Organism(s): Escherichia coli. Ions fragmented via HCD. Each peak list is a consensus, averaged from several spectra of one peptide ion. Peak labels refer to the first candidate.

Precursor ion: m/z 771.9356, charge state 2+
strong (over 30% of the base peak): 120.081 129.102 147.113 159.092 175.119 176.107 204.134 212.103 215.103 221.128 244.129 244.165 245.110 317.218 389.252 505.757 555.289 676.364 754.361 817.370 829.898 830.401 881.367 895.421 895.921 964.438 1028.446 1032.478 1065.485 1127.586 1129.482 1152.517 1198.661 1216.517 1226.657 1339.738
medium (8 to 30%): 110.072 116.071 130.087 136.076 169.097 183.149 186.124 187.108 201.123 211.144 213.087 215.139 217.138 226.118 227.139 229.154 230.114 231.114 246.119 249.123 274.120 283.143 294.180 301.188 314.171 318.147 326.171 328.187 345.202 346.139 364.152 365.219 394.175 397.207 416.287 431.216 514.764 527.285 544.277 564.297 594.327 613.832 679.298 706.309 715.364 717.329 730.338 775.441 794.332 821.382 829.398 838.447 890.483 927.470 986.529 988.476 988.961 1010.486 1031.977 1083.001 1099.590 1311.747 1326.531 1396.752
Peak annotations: 147.113 -> y1 | 204.134 -> y2 | 317.218 -> y3 | 416.287 -> y4 | 717.329 -> b6 | 927.470 -> b8 | 514.764 -> b9++ | 1127.586 -> b10 | 564.297 -> b10++ | 1226.657 -> b11 | 613.832 -> b11++ | 1339.738 -> b12 | 1396.752 -> b13 | 129.102 -> y1-H2O | 130.087 -> y1-NH3 | 186.124 -> y2-H2O | 187.108 -> y2-NH3 | 505.757 -> b9-H2O++ | 555.289 -> b10-H2O++ | 1099.590 -> a10 | 1198.661 -> a11 | 1311.747 -> a12 | 120.081 -> imm(F)
Peptide call: FRDNPSPLTVVLGK (confidence 99%)
Mods: none
Intensity explained: 29%
Taxon: Escherichia coli
Residues the ladder does not order: F1-S6, P7-L8